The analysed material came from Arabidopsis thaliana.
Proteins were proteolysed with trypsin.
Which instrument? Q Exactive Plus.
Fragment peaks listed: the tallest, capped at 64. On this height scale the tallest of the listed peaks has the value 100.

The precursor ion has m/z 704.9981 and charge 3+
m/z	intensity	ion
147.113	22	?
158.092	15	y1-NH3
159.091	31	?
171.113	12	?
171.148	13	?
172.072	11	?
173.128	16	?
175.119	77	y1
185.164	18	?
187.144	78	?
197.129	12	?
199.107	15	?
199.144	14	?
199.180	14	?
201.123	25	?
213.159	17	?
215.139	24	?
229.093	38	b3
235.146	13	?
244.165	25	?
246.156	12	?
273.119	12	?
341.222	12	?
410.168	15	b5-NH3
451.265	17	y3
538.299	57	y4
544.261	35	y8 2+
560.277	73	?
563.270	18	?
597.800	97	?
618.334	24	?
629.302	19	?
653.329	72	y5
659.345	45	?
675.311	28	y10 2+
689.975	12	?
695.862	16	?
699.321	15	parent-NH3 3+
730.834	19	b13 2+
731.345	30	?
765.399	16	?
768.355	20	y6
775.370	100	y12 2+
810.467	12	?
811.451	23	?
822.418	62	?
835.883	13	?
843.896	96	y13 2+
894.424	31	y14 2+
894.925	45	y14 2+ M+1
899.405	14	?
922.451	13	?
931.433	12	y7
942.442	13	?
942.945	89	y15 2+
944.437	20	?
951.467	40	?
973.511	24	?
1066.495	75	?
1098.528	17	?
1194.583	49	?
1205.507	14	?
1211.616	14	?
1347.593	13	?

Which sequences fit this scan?
GGNPTHSIFDRYN(deam)DSYLR [very strong, 99%]